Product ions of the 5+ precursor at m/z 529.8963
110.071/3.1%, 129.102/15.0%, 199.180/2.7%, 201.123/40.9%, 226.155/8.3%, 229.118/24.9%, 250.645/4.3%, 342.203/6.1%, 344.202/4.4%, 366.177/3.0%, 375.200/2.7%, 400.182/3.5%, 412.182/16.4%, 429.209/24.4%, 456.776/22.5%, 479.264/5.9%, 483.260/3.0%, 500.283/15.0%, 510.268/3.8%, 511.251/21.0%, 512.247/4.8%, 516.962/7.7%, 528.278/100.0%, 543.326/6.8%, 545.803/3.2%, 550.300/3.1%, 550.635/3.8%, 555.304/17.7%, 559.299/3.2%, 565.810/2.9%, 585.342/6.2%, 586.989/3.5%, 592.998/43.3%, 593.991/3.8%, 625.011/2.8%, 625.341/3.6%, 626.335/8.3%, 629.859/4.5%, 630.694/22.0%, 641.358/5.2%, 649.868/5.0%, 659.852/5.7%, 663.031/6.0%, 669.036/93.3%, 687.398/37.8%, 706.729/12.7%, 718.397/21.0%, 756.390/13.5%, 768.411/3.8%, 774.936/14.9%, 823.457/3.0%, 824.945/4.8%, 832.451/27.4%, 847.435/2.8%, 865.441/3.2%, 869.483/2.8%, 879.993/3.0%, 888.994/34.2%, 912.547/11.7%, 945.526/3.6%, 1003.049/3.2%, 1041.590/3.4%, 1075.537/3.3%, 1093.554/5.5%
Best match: KGENVIDILDLHEKEPKPVRGMK (very strong, 99%)
Calculated mass: 2644.4371 Da
Explained intensity: 87%
Bonds covered: 13 of 22
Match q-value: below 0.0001
Protein match: Beta-galactosidase (Amuc_0771, B2UQ71)
Location: 603-625
Species: Akkermansia muciniphila
Measured neutral mass: 2644.445 Da
Order not fixed by the main ion series: K1-N4, P16-K17, P18-K23
Fragment matches:
imm(H)	110.071
y1-H2O	129.102
ID-CO internal	201.123
PK internal	226.155
ID internal	229.118
IDI internal	342.203
y6^2	344.202
DLH internal	366.177
GENV internal	400.182
b4-NH3	412.182
b4	429.209
y8^2	456.776
y12^3	479.264
a5	500.283
b5-H2O	510.268
b5-NH3	511.251
y13^3	516.962
b5	528.278
y14^3	555.304
y10^2	585.342
y15^3	592.998
y16^3	630.694
b6	641.358
y11^2	649.868
y17^3	669.036
y6	687.398
y18^3	706.729
y12^2	718.397
b7	756.390
y13^2	774.936
y14^2	832.451
y15-H2O^2	879.993
y15^2	888.994
y8	912.547
y16^2	945.526
y17^2	1003.049
y9	1041.590

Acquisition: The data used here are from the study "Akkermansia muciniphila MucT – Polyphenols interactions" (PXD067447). Sample species: Akkermansia muciniphila ATCC BAA-835. Peptides were produced with trypsin as the protease. Measured on Orbitrap Exploris 480 (HCD).